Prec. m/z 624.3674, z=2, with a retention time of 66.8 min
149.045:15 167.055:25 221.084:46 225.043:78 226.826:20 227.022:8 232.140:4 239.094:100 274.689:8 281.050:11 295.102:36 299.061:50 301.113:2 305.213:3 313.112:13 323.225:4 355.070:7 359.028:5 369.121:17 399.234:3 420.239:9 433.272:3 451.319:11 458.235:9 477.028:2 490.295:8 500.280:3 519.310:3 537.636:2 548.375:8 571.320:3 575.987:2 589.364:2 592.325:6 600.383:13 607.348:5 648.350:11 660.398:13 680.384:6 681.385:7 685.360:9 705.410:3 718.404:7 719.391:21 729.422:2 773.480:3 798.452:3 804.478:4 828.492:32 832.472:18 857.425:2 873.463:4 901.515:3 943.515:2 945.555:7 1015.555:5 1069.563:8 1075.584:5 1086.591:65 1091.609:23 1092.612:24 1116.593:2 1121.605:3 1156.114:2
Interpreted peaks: 600.383 [y5] | 729.422 [y6] | 828.492 [y7] | 420.239 [b1] | 519.310 [b2] | 648.350 [b3] | 719.391 [b4] | 832.472 [b5] | 945.555 [b6] | 399.234 [y3-NH3] | 804.478 [a5] | 305.213 [cleaved tag]
Possible peptides:
1. [+304.2071]-DVQ[+0.9840]ALLQR [0.85]
Mods: a TMTpro tag on the N-terminus and deamidation on Q3; Chemical formula: C48[13C]7H95N13[15N]2O17; Calculated mass: 1246.7206 Da; Bonds covered: 6 of 7; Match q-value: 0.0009; Source protein: ATP synthase subunit beta (atpD, Q6MGM7); Residues whose order the peaks leave open: Q7-R8

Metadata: For digestion, trypsin was used. Analysis was carried out on Orbitrap Fusion Lumos.